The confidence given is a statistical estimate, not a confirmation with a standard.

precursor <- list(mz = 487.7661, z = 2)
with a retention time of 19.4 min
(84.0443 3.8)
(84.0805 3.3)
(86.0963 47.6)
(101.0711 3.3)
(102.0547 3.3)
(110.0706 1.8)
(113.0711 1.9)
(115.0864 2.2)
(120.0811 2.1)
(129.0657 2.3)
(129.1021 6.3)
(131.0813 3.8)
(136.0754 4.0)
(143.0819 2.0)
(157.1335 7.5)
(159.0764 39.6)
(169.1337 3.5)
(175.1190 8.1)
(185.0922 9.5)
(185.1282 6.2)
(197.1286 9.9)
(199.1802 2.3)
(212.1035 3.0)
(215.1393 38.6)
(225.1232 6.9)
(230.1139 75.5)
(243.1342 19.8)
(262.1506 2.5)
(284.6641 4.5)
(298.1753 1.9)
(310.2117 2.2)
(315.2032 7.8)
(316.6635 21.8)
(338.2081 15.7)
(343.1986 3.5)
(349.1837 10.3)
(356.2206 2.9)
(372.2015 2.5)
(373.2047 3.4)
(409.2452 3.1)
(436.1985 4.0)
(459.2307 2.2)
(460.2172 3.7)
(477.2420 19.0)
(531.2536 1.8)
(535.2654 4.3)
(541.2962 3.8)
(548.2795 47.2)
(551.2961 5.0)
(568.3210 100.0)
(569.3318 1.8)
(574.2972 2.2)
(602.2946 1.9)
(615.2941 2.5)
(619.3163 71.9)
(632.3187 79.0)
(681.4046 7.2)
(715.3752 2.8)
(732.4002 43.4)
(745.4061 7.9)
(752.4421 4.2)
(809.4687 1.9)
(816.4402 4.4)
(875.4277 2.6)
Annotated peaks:
| m/z | ion |
|---|---|
| 175.1190 | y(1) |
| 262.1506 | y(2) |
| 349.1837 | y(3) |
| 477.2420 | y(4) |
| 548.2795 | y(5) |
| 619.3163 | y(6) |
| 732.4002 | y(7) |
| 243.1342 | b(2) |
| 356.2206 | b(3) |
| 459.2307 | y(4)-H2O |
| 460.2172 | y(4)-NH3 |
| 531.2536 | y(5)-NH3 |
| 602.2946 | y(6)-NH3 |
| 715.3752 | y(7)-NH3 |
| 225.1232 | b(2)-H2O |
| 338.2081 | b(3)-H2O |
| 409.2452 | b(4)-H2O |
| 102.0547 | a(1) |
| 215.1393 | a(2) |
| 115.0864 | int. AA-CO |
| 143.0819 | int. AA |
| 157.1335 | int. LA-CO |
| 185.1282 | int. LA |
| 84.0443 | immonium E-H2O |
| 86.0963 | immonium L/I |
| 101.0711 | immonium Q |
Sequence: ELLAAQSSR
Probability correct: 0.99
Mods: none
Chemical formula: C40H71N13O15
Calculated mass: 973.5193 Da
Mass error: -1.7 ppm
Bond coverage: 7 of 8
Protein: Uncharacterized protein (TGME49_280518, A0A125YWM3)
Protein positions: 196-204
Precursor neutral mass: 973.518 Da
Order not fixed by the main ion series: E1-L2
Probably mixed in: TGALPVNM[+15.9949]R (2+), giving b(2) 159.0764, b(3) 230.1139, b(4) 343.1986, y(3) 436.1985, y(4) 535.2654, y(5) 632.3187, y(6) 745.4061, y(7) 816.4402

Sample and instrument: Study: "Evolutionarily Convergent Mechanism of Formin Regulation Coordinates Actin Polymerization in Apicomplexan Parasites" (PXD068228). Sample organism: Toxoplasma gondii ME49. Conditions of this sample: strain: ME49; extract: in-gel tryptic digest. Enzymatic digestion was performed using trypsin. For these measurements the instrument was Orbitrap Eclipse.